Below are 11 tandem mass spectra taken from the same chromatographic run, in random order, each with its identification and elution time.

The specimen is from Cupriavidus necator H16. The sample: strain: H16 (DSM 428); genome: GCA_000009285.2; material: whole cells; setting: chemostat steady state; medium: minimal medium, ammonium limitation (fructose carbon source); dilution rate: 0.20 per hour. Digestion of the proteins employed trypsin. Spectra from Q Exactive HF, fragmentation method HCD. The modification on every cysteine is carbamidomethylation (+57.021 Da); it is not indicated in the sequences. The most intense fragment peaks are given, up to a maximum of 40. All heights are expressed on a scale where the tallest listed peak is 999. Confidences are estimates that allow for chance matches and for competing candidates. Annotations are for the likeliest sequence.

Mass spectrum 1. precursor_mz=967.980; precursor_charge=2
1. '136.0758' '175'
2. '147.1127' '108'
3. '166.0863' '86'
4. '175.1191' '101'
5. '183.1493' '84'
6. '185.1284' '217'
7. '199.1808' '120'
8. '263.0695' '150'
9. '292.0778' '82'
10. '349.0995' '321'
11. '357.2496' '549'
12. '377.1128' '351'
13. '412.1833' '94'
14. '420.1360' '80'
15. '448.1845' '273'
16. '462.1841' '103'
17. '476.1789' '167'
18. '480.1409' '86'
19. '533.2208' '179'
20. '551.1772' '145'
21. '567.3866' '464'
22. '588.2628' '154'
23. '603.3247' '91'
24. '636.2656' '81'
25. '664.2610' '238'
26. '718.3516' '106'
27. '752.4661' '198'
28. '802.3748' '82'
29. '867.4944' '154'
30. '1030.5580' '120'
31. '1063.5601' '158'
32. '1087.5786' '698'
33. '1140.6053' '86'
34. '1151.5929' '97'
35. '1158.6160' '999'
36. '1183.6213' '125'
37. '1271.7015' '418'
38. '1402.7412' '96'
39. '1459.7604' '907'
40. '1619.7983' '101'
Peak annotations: [(147.1127, "y(1)"), (357.2496, "y(3)"), (567.3866, "y(5)"), (752.4661, "y(7)"), (867.4944, "y(8)"), (1030.5580, "y(9)"), (1087.5786, "y(10)"), (1158.6160, "y(11)"), (1271.7015, "y(12)"), (1402.7412, "y(13)"), (1459.7604, "y(14)"), (1619.7983, "y(15)"), (185.1284, "b(2)"), (533.2208, "b(5)"), (664.2610, "b(6)"), (1140.6053, "y(11)-H2O"), (636.2656, "a(6)"), (292.0778, "internal MC"), (349.0995, "internal MCG"), (420.1360, "internal AMCG"), (462.1841, "internal CGMI"), (480.1409, "internal MCGM"), (136.0758, "Imm-Y")]
Putative peptide: IAMCGMIAGYDGQPLPLK
Conf.: 99%
Likely interfering peptide: DM(ox)GGVPDAIFVVDVGYHK (2+, m/z 967.97): b(2) 263.0695, b(4) 377.1128, b(5) 476.1789, y(5) 603.3247, y(6) 718.3516, y(9) 1063.5601
RT (min): 53.4

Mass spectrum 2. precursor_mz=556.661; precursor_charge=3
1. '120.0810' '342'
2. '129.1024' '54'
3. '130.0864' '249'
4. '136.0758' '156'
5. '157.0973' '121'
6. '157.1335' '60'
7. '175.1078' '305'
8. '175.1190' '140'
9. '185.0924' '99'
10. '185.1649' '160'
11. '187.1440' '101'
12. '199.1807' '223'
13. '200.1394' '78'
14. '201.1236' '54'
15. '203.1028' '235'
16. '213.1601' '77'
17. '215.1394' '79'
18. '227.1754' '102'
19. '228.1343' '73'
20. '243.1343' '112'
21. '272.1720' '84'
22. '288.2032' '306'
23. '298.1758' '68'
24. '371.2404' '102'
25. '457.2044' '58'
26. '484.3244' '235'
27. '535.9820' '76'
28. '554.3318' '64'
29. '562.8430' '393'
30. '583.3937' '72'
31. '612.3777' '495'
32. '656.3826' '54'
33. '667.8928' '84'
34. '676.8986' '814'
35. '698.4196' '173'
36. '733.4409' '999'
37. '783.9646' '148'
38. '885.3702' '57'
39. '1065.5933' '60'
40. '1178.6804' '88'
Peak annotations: [(175.1190, "y(1)"), (288.2032, "y(2)"), (562.8430, "y(9)++"), (612.3777, "y(10)++"), (676.8986, "y(11)++"), (733.4409, "y(12)++"), (783.9646, "y(13)++"), (203.1028, "b(2)"), (554.3318, "y(9)-NH3++"), (667.8928, "y(11)-H2O++"), (185.0924, "b(2)-H2O"), (298.1758, "b(3)-H2O"), (175.1078, "a(2)"), (185.1649, "internal LV-CO"), (187.1440, "internal TI-CO"), (213.1601, "internal LV"), (215.1394, "internal TI"), (243.1343, "internal IE")]
Putative peptide: TTIEVPIRELVEIR
Conf.: 99%
RT (min): 50.7

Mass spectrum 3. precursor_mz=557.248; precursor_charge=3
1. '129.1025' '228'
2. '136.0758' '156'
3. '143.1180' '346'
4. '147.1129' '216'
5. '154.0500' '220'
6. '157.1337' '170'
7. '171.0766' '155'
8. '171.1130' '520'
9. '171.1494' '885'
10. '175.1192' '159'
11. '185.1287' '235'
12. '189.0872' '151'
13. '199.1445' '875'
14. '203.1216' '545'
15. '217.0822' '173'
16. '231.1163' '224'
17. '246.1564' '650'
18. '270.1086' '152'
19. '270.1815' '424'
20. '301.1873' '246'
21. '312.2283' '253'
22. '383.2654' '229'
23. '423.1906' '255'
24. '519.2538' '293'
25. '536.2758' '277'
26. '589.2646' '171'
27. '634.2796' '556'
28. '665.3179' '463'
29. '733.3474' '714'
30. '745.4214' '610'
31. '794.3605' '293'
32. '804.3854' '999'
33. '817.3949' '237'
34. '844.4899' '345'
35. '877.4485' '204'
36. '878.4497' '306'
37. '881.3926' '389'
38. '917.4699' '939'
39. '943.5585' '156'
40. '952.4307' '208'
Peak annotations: [(147.1129, "y(1)"), (423.1906, "y(3)"), (536.2758, "y(4)"), (665.3179, "y(5)"), (794.3605, "y(6)"), (881.3926, "y(7)"), (952.4307, "y(8)"), (231.1163, "b(2)"), (589.2646, "b(6)"), (129.1025, "y(1)-H2O"), (519.2538, "y(4)-NH3"), (817.3949, "y(7)-CH4SO"), (203.1216, "a(2)")]
Putative peptide: MVESAAEASEELM(ox)EK
Conf.: 99%
RT (min): 32.8

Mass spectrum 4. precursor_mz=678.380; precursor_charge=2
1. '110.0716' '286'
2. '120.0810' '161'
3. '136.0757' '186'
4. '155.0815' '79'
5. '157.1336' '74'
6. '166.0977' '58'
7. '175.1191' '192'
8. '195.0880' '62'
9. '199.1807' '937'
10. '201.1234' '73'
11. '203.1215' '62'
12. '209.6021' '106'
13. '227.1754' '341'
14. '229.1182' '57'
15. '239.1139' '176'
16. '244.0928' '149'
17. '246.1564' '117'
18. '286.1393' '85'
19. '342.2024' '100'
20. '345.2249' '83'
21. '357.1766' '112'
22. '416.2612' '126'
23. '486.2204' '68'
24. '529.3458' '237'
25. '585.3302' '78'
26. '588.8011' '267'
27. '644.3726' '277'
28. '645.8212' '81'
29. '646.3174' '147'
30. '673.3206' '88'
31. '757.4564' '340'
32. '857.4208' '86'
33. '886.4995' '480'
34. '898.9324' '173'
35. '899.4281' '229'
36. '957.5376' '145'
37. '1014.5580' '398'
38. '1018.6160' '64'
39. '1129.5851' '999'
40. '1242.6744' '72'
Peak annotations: [(175.1191, "y(1)"), (246.1564, "y(2)"), (345.2249, "y(3)"), (416.2612, "y(4)"), (529.3458, "y(5)"), (644.3726, "y(6)"), (757.4564, "y(7)"), (886.4995, "y(8)"), (957.5376, "y(9)"), (1014.5580, "y(10)"), (1129.5851, "y(11)"), (1242.6744, "y(12)"), (227.1754, "b(2)"), (342.2024, "b(3)"), (199.1807, "a(2)"), (201.1234, "internal LD-CO"), (229.1182, "internal LD"), (244.0928, "internal DGA"), (286.1393, "internal LDG"), (357.1766, "internal LDGA")]
Putative peptide: LLDGAELDLAVAR
Conf.: 99%
RT (min): 50.8

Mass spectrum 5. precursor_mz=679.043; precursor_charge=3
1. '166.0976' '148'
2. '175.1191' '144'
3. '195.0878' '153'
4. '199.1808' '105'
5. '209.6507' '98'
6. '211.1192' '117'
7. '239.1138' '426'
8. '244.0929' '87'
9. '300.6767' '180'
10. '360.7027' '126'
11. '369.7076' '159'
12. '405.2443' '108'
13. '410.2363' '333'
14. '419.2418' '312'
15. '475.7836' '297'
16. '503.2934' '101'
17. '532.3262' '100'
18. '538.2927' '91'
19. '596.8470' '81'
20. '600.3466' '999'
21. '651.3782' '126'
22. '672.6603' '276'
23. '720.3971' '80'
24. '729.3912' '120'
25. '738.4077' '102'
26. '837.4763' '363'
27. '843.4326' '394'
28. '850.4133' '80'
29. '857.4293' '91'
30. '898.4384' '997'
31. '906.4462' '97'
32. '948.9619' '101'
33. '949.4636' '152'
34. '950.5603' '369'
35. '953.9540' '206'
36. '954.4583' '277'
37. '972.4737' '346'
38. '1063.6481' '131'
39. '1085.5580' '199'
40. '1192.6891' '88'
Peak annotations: [(175.1191, "y(1)"), (503.2934, "y(5)"), (600.3466, "y(6)"), (300.6767, "y(6)++"), (729.3912, "y(7)"), (843.4326, "y(8)"), (972.4737, "y(9)"), (1085.5580, "y(10)"), (538.2927, "b(4)"), (651.3782, "b(5)"), (738.4077, "b(6)"), (369.7076, "b(6)++"), (837.4763, "b(7)"), (419.2418, "b(7)++"), (950.5603, "b(8)"), (475.7836, "b(8)++"), (1063.6481, "b(9)"), (532.3262, "b(9)++"), (1192.6891, "b(10)"), (596.8470, "b(10)++"), (954.4583, "y(9)-H2O"), (720.3971, "b(6)-H2O"), (360.7027, "b(6)-H2O++"), (410.2363, "b(7)-H2O++"), (244.0929, "internal EN")]
Putative peptide: MRHIISVLLENEPGALSR
Conf.: 99%
RT (min): 43.5

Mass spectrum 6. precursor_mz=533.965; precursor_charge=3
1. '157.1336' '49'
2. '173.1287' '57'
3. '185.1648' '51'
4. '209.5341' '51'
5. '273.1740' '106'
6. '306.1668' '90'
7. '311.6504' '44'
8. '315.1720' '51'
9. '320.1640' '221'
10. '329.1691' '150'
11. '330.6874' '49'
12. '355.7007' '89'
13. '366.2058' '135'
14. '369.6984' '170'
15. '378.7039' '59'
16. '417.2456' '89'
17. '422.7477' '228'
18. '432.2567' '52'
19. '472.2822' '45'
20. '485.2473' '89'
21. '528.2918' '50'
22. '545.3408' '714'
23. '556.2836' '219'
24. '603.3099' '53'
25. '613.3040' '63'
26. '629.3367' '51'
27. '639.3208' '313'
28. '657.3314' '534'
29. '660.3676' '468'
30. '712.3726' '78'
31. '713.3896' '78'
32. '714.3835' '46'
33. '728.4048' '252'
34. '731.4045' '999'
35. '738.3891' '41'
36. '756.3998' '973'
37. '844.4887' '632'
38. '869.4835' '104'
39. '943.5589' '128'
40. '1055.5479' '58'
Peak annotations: [(432.2567, "y(3)"), (545.3408, "y(4)"), (273.1740, "y(4)++"), (660.3676, "y(5)"), (330.6874, "y(5)++"), (731.4045, "y(6)"), (366.2058, "y(6)++"), (844.4887, "y(7)"), (422.7477, "y(7)++"), (943.5589, "y(8)"), (472.2822, "y(8)++"), (485.2473, "b(4)"), (556.2836, "b(5)"), (657.3314, "b(6)"), (329.1691, "b(6)++"), (756.3998, "b(7)"), (378.7039, "b(7)++"), (869.4835, "b(8)"), (1055.5479, "b(10)"), (713.3896, "y(6)-H2O"), (714.3835, "y(6)-NH3"), (639.3208, "b(6)-H2O"), (320.1640, "b(6)-H2O++"), (738.3891, "b(7)-H2O"), (369.6984, "b(7)-H2O++"), (629.3367, "a(6)"), (728.4048, "a(7)"), (528.2918, "p-NH3+++")]
Putative peptide: AREQATVIADIREK
Conf.: 99%
RT (min): 23.4

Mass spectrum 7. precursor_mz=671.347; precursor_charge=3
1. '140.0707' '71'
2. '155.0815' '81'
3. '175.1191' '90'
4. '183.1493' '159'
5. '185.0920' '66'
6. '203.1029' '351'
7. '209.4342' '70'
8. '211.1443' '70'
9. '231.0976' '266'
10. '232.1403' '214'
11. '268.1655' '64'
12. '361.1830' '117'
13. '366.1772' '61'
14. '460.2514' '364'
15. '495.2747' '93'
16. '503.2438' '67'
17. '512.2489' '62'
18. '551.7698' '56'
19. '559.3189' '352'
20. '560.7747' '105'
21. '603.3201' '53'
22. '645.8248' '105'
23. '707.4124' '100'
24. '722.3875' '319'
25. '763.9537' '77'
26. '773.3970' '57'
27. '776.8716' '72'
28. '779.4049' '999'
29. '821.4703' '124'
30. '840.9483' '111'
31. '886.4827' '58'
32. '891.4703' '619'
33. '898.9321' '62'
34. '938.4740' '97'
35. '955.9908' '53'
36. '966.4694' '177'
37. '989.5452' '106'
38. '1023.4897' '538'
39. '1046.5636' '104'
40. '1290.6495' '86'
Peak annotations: [(175.1191, "y(1)"), (232.1403, "y(2)"), (361.1830, "y(3)"), (460.2514, "y(4)"), (559.3189, "y(5)"), (722.3875, "y(6)"), (779.4049, "y(7)"), (989.5452, "y(9)"), (495.2747, "y(9)++"), (1046.5636, "y(10)"), (840.9483, "y(15)++"), (891.4703, "y(16)++"), (955.9908, "y(17)++"), (231.0976, "b(2)"), (966.4694, "b(8)"), (1023.4897, "b(9)"), (512.2489, "b(9)++"), (560.7747, "b(10)++"), (1290.6495, "b(12)"), (645.8248, "b(12)++"), (503.2438, "b(9)-H2O++"), (551.7698, "b(10)-H2O++"), (203.1029, "a(2)"), (938.4740, "a(8)"), (155.0815, "internal GP"), (183.1493, "internal PL-CO"), (185.0920, "internal SP"), (211.1443, "internal PL"), (268.1655, "internal GPL")]
Putative peptide: TETFRSPFGPLGYVVEGR
Conf.: 99%
RT (min): 51.8

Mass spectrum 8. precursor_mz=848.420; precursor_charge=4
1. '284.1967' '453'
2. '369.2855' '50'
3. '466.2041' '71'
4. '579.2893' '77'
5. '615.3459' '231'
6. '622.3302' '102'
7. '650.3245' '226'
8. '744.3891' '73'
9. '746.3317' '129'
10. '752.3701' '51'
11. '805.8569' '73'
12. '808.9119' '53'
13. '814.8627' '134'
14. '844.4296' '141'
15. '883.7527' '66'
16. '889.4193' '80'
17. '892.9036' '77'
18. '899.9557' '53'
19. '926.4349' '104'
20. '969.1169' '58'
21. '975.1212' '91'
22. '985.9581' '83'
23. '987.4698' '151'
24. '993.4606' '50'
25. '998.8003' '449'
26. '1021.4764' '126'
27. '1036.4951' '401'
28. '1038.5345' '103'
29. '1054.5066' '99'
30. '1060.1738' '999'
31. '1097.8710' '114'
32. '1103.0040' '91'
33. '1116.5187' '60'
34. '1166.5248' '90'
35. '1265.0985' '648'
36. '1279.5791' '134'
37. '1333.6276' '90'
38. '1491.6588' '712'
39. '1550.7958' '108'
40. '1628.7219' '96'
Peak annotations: [(615.3459, "y(5)"), (744.3891, "y(6)"), (987.4698, "y(9)"), (1116.5187, "y(10)"), (1279.5791, "y(11)"), (1491.6588, "y(13)"), (746.3317, "y(13)++"), (1628.7219, "y(14)"), (814.8627, "y(14)++"), (892.9036, "y(16)++"), (985.9581, "y(18)++"), (1021.4764, "y(19)++"), (1103.0040, "y(20)++"), (1265.0985, "y(23)++"), (1333.6276, "y(24)++"), (889.4193, "y(24)+++"), (975.1212, "y(26)+++"), (998.8003, "y(27)+++"), (1036.4951, "y(28)+++"), (1060.1738, "y(29)+++"), (1097.8710, "y(30)+++"), (284.1967, "b(3)"), (805.8569, "y(14)-H2O++"), (466.2041, "internal AEQH")]
Putative peptide: VLALAEQHPNLYASVGVHPDYEGGEEPTLER
Conf.: 99%
RT (min): 43.9

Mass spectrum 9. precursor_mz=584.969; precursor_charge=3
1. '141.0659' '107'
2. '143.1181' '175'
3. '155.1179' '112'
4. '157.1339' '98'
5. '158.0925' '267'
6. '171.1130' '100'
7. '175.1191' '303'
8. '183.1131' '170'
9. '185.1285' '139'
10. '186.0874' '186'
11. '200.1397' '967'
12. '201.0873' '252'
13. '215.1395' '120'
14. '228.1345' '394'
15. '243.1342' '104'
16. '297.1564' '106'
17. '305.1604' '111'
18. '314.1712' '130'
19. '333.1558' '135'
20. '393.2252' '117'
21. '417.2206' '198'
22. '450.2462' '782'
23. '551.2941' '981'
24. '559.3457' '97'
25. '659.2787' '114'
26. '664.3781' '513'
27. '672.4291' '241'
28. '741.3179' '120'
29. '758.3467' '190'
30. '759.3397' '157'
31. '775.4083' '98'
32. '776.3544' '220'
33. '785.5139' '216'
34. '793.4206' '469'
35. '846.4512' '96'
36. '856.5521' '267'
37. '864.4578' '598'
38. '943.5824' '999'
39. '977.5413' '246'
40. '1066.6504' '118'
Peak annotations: [(175.1191, "y(1)"), (393.2252, "y(3)"), (450.2462, "y(4)"), (551.2941, "y(5)"), (664.3781, "y(6)"), (793.4206, "y(7)"), (864.4578, "y(8)"), (977.5413, "y(9)"), (186.0874, "b(2)"), (333.1558, "b(3)"), (776.3544, "b(7)"), (775.4083, "y(7)-H2O"), (846.4512, "y(8)-H2O"), (659.2787, "b(6)-H2O"), (758.3467, "b(7)-H2O"), (158.0925, "a(2)"), (305.1604, "a(3)"), (157.1339, "internal IA-CO"), (185.1285, "internal IA"), (201.0873, "internal AE"), (215.1395, "internal LT"), (243.1342, "internal EL"), (314.1712, "internal IAE")]
Putative peptide: NAFNETVIAELTGAFR
Conf.: 99%
RT (min): 66.1

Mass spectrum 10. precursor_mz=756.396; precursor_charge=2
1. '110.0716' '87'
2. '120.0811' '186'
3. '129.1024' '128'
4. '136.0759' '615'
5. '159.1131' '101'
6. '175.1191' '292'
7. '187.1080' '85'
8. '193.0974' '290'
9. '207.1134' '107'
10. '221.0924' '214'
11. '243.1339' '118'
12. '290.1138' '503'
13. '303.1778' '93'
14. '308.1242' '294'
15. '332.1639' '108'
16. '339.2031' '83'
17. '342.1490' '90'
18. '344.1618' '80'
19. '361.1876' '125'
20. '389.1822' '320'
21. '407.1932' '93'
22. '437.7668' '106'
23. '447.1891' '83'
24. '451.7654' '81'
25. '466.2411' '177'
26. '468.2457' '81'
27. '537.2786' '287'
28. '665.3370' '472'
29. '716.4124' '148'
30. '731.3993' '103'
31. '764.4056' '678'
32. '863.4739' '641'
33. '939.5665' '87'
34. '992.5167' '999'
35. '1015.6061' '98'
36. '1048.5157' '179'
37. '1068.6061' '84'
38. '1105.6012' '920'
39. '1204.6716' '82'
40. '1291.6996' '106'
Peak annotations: [(175.1191, "y(1)"), (303.1778, "y(2)"), (466.2411, "y(3)"), (537.2786, "y(4)"), (665.3370, "y(5)"), (764.4056, "y(6)"), (863.4739, "y(7)"), (992.5167, "y(8)"), (1105.6012, "y(9)"), (1204.6716, "y(10)"), (1291.6996, "y(11)"), (221.0924, "b(2)"), (308.1242, "b(3)"), (407.1932, "b(4)"), (290.1138, "b(3)-H2O"), (389.1822, "b(4)-H2O"), (193.0974, "a(2)"), (159.1131, "internal SV-CO"), (187.1080, "internal SV"), (243.1339, "internal LE"), (136.0759, "Imm-Y")]
Putative peptide: GYSVLEVVQAYQR
Conf.: 99%
RT (min): 52.3

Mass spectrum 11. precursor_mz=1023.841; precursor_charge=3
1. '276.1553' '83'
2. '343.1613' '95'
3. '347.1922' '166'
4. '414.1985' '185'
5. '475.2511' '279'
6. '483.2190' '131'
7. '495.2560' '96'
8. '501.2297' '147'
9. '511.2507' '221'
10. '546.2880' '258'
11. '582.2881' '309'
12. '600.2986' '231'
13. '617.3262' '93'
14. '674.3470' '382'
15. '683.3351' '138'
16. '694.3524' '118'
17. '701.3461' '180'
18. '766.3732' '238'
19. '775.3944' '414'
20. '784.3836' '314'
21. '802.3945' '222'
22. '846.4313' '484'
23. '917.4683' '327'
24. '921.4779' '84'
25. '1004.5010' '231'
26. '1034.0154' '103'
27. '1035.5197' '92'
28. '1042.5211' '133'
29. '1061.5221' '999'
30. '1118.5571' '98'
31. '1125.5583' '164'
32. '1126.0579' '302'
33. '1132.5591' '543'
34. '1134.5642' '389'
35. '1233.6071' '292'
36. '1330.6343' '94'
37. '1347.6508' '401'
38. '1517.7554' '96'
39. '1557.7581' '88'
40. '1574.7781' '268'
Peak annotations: [(276.1553, "y(2)"), (347.1922, "y(3)"), (475.2511, "y(5)"), (546.2880, "y(6)"), (617.3262, "y(7)"), (674.3470, "y(8)"), (775.3944, "y(9)"), (846.4313, "y(10)"), (917.4683, "y(11)"), (1004.5010, "y(12)"), (1061.5221, "y(13)"), (1132.5591, "y(14)"), (1233.6071, "y(15)"), (1347.6508, "y(16)"), (1517.7554, "y(18)"), (1574.7781, "y(19)"), (1042.5211, "y(25)++"), (1134.5642, "y(27)++"), (343.1613, "b(4)"), (414.1985, "b(5)"), (501.2297, "b(6)"), (600.2986, "b(7)"), (701.3461, "b(8)"), (802.3945, "b(9)"), (1330.6343, "y(16)-NH3"), (1557.7581, "y(19)-NH3"), (1034.0154, "y(25)-NH3++"), (1125.5583, "y(27)-H2O++"), (1126.0579, "y(27)-NH3++"), (483.2190, "b(6)-H2O"), (582.2881, "b(7)-H2O"), (683.3351, "b(8)-H2O"), (784.3836, "b(9)-H2O"), (495.2560, "internal PSPAAA")]
Putative peptide: ADVGASVTTPSPAAAAQGGLNTAGSAATGAAGAAEK
Conf.: 99%
RT (min): 41.0